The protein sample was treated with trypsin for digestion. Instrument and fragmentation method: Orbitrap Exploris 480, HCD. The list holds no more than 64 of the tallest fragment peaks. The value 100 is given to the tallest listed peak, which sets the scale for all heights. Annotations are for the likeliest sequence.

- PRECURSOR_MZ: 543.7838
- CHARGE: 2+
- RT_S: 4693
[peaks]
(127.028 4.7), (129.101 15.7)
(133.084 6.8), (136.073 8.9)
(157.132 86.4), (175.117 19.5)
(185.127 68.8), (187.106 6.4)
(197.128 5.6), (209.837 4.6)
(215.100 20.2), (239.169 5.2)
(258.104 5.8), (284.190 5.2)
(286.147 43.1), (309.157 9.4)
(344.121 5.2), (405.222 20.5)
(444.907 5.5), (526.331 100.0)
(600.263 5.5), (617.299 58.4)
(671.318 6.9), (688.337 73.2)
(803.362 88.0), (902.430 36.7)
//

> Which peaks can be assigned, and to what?
157.13: a2
175.12: y1
185.13: b2
187.11: internal VD-CO
215.10: internal VD
284.19: b3
309.16: y5++
344.12: internal PDM
405.22: y3
617.30: y5
671.32: y6-NH3
688.34: y6
803.36: y7
902.43: y8

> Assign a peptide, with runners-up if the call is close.
ALVDAPDMVR (99%)

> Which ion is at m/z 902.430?
Assignment for m/z 902.430: y8, i.e. the last 8 residues (VDAPDMVR), charge 1+.